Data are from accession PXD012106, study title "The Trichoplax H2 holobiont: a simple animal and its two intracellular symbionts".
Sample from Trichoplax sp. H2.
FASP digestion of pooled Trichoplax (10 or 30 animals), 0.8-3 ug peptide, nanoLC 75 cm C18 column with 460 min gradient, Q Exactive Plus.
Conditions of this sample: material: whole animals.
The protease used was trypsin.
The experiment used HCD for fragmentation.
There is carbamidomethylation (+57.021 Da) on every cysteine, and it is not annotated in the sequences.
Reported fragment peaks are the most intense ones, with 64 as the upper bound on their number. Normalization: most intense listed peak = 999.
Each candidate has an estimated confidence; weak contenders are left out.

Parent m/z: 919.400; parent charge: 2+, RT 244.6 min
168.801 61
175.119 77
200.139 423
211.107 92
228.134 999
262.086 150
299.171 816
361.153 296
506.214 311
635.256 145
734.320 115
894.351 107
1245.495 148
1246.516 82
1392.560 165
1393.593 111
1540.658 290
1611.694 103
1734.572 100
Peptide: NLAFFSTYCVEGNCR - 0.99
Calculated mass: 1836.7923 Da
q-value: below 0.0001
Protein: Sodium/potassium-transporting ATPase subunit alpha (TRIADDRAFT_63163, B3RIH3)
Measured neutral mass: 1836.785 Da
Residues the ladder does not order: N1-L2, S6-Y8, G12-C14
Fragment ions:
mz,ion
228.134,b2
299.171,b3
200.139,a2
506.214,y4
1392.560,y11
1245.495,y10
635.256,y5
734.320,y6
894.351,y7
211.107,b2-NH3
175.119,y1